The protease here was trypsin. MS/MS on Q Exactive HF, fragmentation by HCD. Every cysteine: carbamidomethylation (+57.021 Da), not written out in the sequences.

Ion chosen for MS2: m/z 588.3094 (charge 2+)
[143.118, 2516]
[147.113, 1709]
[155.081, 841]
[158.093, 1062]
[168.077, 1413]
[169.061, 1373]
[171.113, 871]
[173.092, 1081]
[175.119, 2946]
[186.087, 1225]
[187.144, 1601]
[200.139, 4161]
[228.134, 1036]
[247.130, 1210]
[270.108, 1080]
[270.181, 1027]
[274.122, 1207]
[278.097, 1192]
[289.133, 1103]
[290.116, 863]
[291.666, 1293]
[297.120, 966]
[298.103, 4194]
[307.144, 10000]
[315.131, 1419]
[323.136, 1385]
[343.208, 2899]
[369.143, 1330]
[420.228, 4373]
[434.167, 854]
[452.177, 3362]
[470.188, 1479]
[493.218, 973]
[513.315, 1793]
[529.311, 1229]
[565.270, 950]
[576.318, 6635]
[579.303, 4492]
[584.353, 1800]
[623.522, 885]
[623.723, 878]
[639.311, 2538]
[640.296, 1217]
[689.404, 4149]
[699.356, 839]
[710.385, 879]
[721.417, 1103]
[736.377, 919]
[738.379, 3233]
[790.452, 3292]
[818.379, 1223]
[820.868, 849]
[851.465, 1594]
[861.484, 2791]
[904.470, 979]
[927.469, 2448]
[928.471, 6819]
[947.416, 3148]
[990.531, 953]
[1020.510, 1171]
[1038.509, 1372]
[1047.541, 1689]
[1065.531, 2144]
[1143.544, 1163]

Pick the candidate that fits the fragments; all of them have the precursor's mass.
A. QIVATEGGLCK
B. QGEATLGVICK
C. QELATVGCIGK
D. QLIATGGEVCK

Best fit: B
Matching b and y ions: 5 for A, 11 for B, 3 for C and 3 for D.

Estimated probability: 99%
Fragment ions: 307.144 -> y2, 576.318 -> y5, 579.303 -> parent-H2O(2+), 420.228 -> y3, 298.103 -> b3-NH3, 689.404 -> y6, 790.452 -> y7, 738.379 -> b8-H2O, 861.484 -> y8, 639.311 -> b7-H2O, 143.118 -> int(LG-CO), 147.113 -> y1, 1047.541 -> y10, 851.465 -> b9-H2O, 470.188 -> b5-NH3, 315.131 -> b3, 168.077 -> b2-H2O, 169.061 -> b2-NH3, 369.143 -> b4-NH3, 186.087 -> b2, 640.296 -> b7-NH3, 274.122 -> int(IC), 289.133 -> y2-H2O, 173.092 -> int(AT), 158.093 -> a2, 270.181 -> int(LGV), 297.120 -> b3-H2O, 990.531 -> y9, 171.113 -> int(LG), 290.116 -> y2-NH3, 155.081 -> int(AT-H2O)